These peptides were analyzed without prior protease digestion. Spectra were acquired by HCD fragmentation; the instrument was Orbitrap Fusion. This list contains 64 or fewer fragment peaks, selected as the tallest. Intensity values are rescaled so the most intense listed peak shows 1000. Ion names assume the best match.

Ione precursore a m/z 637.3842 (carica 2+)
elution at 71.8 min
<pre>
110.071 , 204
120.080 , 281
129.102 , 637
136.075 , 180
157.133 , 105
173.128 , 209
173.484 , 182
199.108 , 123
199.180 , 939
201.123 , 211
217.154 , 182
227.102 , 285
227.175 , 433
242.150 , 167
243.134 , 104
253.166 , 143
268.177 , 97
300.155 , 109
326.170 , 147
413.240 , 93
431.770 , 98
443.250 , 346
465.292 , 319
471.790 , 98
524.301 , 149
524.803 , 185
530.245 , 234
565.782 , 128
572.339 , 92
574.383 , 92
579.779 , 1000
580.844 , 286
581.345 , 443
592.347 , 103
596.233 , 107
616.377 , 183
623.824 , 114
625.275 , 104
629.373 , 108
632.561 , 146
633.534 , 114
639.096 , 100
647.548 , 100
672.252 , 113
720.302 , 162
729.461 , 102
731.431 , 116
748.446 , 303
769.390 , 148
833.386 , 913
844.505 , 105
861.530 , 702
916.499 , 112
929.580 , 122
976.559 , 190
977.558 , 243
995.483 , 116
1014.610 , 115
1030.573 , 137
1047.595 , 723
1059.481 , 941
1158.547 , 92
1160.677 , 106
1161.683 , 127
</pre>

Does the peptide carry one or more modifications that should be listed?
The answer is no.

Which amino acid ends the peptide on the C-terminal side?
Residue: leucine or isoleucine (L/I).

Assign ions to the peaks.
- 592.347: y5
- 748.446: y6
- 861.530: y7
- 976.559: y8
- 1047.595: y9
- 524.301: y9++
- 1160.677: y10
- 580.844: y10++
- 227.175: b2
- 413.240: b4
- 1014.610: b9
- 242.150: y2-H2O
- 243.134: y2-NH3
- 844.505: y7-NH3
- 1030.573: y9-NH3
- 199.180: a2
- 300.155: int(LAD)
- 120.080: Imm-F
- 524.803: y9++ 13C
- 1161.683: y10 13C

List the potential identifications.
LLADIRKGFQL (confident)
Further peaks fit a co-eluting peptide: KM[Oxidation]WEELPEVV/2 at m/z 638.32, with y2 217.154, y4 443.250, b5 720.302, b6 833.386, b8 1059.481, b9 1158.547